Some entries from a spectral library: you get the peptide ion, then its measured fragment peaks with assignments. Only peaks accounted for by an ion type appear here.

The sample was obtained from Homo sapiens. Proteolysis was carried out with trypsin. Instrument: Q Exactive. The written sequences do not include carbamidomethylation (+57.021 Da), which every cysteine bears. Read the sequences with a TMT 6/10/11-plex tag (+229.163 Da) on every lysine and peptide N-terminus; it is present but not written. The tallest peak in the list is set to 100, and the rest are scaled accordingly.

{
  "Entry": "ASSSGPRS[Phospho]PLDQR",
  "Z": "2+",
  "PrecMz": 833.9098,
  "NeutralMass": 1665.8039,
  "masses": [112.09, 157.11, 158.09, 175.12, 230.17, 244.09, 273.21, 285.17, 286.15, 301.21, 303.18, 326.17, 360.24, 388.24, 418.20, 436.74, 471.26, 475.27, 544.29, 562.30, 610.33, 611.31, 619.32, 628.34, 633.83, 697.36, 784.92, 844.48, 855.45, 872.48, 941.50, 1266.66],
  "heights": [10, 3, 4, 18, 32, 4, 11, 10, 16, 13, 100, 4, 3, 10, 3, 5, 6, 7, 3, 9, 3, 3, 14, 20, 12, 8, 54, 3, 3, 8, 15, 29],
  "ann": ["immonium R-NH3", "y1-H2O", "y1-NH3", "y1", "cleaved tag", "int(DQ)", "a1", "y2-H2O", "y2-NH3", "b1", "y2", "int(PLD)", "a2", "b2", "y3", "b7^2", "b8-H3PO4^2", "b3", "b4-H2O", "b4", "y5-H2O", "y5-NH3", "b5", "y5", "b11-H3PO4^2", "y6-H3PO4", "prec-H3PO4^2", "a7", "b7-NH3", "b7", "b8-H3PO4", "b11-H3PO4"]
}
Estimated confidence: 99%